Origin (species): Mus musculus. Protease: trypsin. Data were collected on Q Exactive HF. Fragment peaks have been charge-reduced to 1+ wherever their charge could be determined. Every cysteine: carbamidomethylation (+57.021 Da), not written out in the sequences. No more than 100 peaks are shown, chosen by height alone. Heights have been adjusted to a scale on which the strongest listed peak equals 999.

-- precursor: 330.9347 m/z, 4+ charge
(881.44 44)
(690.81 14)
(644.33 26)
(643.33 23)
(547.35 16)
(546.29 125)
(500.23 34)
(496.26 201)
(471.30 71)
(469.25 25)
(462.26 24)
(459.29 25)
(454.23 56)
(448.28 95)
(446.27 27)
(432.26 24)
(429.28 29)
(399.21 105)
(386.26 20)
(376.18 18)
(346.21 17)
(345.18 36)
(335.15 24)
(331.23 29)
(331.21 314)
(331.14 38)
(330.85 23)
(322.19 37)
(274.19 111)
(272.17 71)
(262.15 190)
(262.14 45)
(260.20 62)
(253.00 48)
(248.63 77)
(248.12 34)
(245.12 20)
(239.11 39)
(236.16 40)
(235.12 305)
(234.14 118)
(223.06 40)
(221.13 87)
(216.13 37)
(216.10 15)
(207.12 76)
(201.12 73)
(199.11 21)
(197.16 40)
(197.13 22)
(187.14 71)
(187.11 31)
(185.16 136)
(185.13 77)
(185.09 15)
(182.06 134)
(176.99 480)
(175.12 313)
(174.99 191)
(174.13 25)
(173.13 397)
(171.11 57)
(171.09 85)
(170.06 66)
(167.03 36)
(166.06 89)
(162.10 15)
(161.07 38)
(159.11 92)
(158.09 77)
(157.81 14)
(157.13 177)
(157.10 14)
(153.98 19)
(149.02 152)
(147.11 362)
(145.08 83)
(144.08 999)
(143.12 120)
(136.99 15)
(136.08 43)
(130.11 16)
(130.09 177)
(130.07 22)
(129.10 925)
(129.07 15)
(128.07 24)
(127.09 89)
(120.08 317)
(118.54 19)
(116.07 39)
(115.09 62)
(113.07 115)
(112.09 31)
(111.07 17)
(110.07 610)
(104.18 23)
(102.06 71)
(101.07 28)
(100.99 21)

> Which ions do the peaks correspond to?
ion	m/z
y1 +R	175.12
y2 +S	262.15
y3 +H	399.21
y4 +P	496.26
y4^2	248.63
y5 +F	643.33
y7 +HT	881.44
y9^2 +IP	546.29
y1-NH3	158.09
y2-NH3	245.12
imm. H	110.07
imm. R-NH3	112.09
imm. F	120.08
imm. H 13C	111.07

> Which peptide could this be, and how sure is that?
  TKIPHTFPHSR: 99%

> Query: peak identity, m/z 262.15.
The signal at m/z 262.15 is annotated y2: the last 2 residues (SR), charge 1+.

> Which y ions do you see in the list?
y1, y2, y3, y4, y5, y7 and y9.

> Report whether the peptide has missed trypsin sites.
The chain stayed uncut after K2, which makes 1.